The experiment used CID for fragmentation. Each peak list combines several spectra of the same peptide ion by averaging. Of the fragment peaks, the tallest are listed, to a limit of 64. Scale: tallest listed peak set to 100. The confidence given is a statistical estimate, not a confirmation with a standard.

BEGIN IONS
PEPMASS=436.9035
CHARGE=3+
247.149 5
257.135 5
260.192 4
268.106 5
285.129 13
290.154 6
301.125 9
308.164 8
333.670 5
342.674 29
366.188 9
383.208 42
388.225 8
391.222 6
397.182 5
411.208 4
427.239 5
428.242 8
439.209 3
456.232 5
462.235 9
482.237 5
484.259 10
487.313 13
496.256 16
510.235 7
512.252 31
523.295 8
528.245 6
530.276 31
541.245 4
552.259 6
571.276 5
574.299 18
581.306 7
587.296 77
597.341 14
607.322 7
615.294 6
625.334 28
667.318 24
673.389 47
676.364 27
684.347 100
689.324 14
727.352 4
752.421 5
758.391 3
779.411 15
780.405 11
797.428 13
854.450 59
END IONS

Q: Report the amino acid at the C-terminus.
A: Arginine, written R.

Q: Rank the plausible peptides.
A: GLFHGLPGFHAR - confident, 99%

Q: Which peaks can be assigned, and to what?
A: int FH-CO at 257.135 | int FH at 285.129 | int HGL at 308.164 | y6^2+ at 342.674 | y3 at 383.208 | a5 at 484.259 | y9^2+ at 496.256 | int PGFHA at 510.235 | b5 at 512.252 | y4 at 530.276 | y5 at 587.296 | a6 at 597.341 | b6-H2O at 607.322 | b6 at 625.334 | y6-NH3 at 667.318 | y6 at 684.347 | b8 at 779.411 | y7-NH3 at 780.405 | y7 at 797.428 | y8 at 854.450

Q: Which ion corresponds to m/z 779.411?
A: m/z 779.411 corresponds to b8, i.e. the first 8 residues (GLFHGLPG), charge 1+.

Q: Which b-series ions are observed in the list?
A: b5, b6 and b8.

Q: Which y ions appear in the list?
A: y3, y4, y5, y6, y7, y8 and y9.